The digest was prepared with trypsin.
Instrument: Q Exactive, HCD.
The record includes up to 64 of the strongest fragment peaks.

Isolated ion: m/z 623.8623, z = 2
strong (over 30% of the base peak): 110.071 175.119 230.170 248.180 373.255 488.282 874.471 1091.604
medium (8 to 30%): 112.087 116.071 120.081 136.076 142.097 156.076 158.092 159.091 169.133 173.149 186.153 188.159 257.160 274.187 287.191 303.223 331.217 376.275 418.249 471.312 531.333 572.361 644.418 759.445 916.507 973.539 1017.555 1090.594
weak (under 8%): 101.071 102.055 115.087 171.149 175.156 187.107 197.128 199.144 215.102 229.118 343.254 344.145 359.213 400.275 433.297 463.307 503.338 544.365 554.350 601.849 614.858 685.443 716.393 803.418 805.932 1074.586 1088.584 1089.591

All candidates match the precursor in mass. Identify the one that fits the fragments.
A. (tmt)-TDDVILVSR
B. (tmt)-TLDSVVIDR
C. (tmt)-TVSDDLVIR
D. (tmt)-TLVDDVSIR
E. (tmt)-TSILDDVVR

Answer: E

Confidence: 0.99
Fragment matches: 112.087 [immonium R-NH3]; 158.092 [y1-NH3]; 171.149 [internal VV-CO]; 175.119 [y1]; 187.107 [internal DV-CO]; 199.144 [internal VV]; 215.102 [internal DV]; 229.118 [internal LD]; 230.170 [tag ion]; 257.160 [y2-NH3]; 274.187 [y2]; 303.223 [a1]; 331.217 [b1]; 344.145 [internal LDD]; 373.255 [y3]; 418.249 [b2]; 488.282 [y4]; 503.338 [a3]; 531.333 [b3]; 614.858 [p-H2O(2+)]; 644.418 [b4]; 716.393 [y6]; 759.445 [b5]; 874.471 [b6]; 916.507 [y8]; 973.539 [b7]